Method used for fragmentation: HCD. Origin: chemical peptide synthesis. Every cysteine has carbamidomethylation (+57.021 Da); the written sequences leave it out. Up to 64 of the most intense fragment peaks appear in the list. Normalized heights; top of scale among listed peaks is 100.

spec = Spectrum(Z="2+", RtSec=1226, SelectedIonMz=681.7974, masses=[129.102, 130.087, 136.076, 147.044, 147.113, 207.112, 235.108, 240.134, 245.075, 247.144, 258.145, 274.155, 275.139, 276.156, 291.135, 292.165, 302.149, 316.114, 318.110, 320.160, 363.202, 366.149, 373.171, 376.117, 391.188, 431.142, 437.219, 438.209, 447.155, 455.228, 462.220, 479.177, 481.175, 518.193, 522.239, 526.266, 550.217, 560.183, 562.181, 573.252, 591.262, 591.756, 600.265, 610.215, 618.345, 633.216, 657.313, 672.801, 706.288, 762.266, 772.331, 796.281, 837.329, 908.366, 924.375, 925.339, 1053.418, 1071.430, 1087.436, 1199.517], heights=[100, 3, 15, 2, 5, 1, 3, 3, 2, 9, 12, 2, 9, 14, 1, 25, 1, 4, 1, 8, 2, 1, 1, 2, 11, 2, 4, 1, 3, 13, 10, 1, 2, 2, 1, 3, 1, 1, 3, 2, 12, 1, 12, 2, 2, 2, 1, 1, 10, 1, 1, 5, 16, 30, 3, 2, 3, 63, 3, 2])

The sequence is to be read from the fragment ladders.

The uncharged mass of the precursor at m/z 681.7974 (2+) is 1361.580 Da.

y ions read from the C-terminal end; the starting point is water plus a proton (19.018):
y1 147.113: +128.095 = K
y2 276.156: +129.043 = E
y? 462.220: +186.064 = a mass that would fit W, or A + D, or E + G
y? 591.262: +129.042 = E
y? 706.288: +115.026 = D
y? 837.329: +131.041 = M
y? 908.366: +71.037 = A
y? 1071.430: +163.064 = Y
y? 1199.517: +128.087 = K
From the end of the y ladder to the whole peptide (MH+): 163.07 = Y

b series (read from the N-terminus; start 1.007, a proton):
b2 292.165: +291.158 = a mass that would fit K + Y
b3 455.228: +163.063 = Y
b4 526.266: +71.038 = A
b6 772.331: +246.065 = a mass that would fit D + M
b? 1087.436: +315.105 = a mass that would fit E + W
Last b ion to whole peptide (MH+, less water): 257.14 = a mass that would fit E + K, or R + T

These steps get as far as YKYAMDE{186.064}EK, leaving the gaps open.

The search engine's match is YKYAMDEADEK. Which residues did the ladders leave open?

AD accounts for the 186.064 gap (calc. 186.064).
The peptide's calculated mass is 1361.581 Da.

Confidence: 99%
Identified fragments: 147.11 = y_1; 276.16 = y_2; 462.22 = y_4; 591.26 = y_5; 706.29 = y_6; 837.33 = y_7; 908.37 = y_8; 1071.43 = y_9; 1199.52 = y_10; 600.27 = y_10^2; 292.17 = b_2; 455.23 = b_3; 526.27 = b_4; 772.33 = b_6; 1087.44 = b_9; 129.10 = y_1-H2O; 130.09 = y_1-NH3; 258.15 = y_2-H2O; 373.17 = y_3-H2O; 573.25 = y_5-H2O; 1053.42 = y_9-H2O; 591.76 = y_10-NH3^2; 274.16 = b_2-H2O; 275.14 = b_2-NH3; 437.22 = b_3-H2O; 207.11 = int YA-CO; 235.11 = int YA; 245.08 = int DE; 316.11 = int DEA; 318.11 = int AMD; 363.20 = int KYA; 366.15 = int YAM; 376.12 = int MDE; 431.14 = int DEAD; 447.16 = int AMDE; 481.18 = int YAMD; 136.08 = imm Y